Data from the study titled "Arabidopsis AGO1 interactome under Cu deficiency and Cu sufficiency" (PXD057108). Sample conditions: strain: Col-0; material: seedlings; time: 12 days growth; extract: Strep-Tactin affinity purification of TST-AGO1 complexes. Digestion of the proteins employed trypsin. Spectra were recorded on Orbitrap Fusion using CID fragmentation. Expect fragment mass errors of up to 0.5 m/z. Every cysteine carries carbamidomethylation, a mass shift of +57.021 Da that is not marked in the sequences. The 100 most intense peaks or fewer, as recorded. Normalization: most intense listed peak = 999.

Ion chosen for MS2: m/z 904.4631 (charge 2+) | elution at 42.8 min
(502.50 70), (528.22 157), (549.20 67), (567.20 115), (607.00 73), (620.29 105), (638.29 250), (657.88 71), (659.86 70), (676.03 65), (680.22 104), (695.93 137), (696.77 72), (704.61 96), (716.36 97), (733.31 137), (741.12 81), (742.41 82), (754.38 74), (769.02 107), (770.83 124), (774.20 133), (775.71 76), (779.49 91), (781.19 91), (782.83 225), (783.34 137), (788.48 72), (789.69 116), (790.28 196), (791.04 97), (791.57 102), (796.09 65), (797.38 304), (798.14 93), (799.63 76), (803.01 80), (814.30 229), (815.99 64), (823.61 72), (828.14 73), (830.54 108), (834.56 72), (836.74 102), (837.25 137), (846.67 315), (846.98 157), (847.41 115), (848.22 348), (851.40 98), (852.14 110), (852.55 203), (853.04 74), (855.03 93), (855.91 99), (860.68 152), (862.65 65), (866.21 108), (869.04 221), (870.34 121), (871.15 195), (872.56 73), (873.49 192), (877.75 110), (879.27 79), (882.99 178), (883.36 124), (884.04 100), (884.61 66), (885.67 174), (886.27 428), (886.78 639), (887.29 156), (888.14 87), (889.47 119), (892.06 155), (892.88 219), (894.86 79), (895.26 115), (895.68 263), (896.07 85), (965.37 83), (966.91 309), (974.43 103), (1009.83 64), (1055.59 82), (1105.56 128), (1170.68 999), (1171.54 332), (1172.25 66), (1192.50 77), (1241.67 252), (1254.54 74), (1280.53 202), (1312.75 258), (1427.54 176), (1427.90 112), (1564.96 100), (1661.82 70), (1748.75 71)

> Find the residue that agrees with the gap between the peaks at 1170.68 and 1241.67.
For a gap of 70.99, the match is alanine (A), with residue mass 71.04.

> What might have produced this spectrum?
TISGHAAPVMSIDFHPK
Assignment confidence: 0.99
Alternatives: none

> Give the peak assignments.
1170.68 y10; 1171.54 y10 13C; 797.38 y15²⁺; 895.68 prec-H2O²⁺; 1312.75 y12; 1241.67 y11; 638.29 b7; 1280.53 b13; 1427.54 b14; 528.22 y4; 567.20 b6; 620.29 b7-H2O; 974.43 y8; 965.37 b10; 788.48 y15-H2O²⁺; 834.56 b9; 1661.82 b16; 549.20 b6-H2O